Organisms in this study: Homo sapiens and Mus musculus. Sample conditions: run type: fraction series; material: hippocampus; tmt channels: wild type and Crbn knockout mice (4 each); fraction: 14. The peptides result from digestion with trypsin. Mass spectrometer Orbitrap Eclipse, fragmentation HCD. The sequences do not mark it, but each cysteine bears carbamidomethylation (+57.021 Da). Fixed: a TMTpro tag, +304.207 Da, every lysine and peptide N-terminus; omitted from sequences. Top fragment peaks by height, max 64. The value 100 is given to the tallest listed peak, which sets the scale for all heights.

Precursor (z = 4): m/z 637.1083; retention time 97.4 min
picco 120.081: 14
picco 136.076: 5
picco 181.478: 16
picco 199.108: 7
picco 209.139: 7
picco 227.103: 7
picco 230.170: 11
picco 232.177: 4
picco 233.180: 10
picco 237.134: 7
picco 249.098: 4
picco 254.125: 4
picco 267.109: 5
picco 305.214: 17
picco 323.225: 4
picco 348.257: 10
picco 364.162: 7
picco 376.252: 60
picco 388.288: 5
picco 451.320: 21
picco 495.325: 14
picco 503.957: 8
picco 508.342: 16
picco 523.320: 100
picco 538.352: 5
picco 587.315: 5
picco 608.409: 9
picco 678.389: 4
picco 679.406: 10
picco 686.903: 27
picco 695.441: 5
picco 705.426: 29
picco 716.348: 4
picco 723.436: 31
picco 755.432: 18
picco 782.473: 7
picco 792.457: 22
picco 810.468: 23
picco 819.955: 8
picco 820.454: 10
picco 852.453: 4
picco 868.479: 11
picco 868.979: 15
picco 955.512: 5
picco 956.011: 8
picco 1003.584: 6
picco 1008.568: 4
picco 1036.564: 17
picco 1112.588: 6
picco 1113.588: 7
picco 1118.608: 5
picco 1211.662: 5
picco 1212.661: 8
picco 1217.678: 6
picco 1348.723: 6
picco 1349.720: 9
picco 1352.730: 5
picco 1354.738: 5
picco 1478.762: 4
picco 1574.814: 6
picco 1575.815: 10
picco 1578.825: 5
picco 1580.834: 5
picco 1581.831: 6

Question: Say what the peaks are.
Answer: 523.320 (b2), 376.252 (b1), 723.436 (b4), 705.426 (b4-H2O), 686.903 (y10 2+), 810.468 (b5), 792.457 (b5-H2O), 451.320 (y1), 755.432 (y11 2+), 305.214 (intact tag), 1036.564 (b7), 508.342 (y2), 868.979 (y13 2+ M+1), 120.081 (imm(F)), 495.325 (a2), 868.479 (y13 2+), 679.406 (y4), 348.257 (a1), 820.454 (b12 2+), 608.409 (a3), 956.011 (y15 2+ M+1), 503.957 (y11 3+), 819.955 (y12 2+), 237.134 (int HV), 209.139 (int HV-CO), 199.108 (int PE-CO), 227.103 (int PE), 782.473 (a5), 364.162 (int PEH), 1003.584 (y7), 587.315 (b8 2+), 695.441 (a4), 267.109 (int EH), 955.512 (y15 2+), 1008.568 (a7), 249.098 (int EH-H2O), 678.389 (y10-NH3 2+)

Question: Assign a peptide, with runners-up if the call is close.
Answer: AFLSSPEHVNRPINGNGK
Confidence: 99%
Close rivals: none found

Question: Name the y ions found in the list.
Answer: y1, y2, y4, y7, y10, y11, y12, y13 and y15.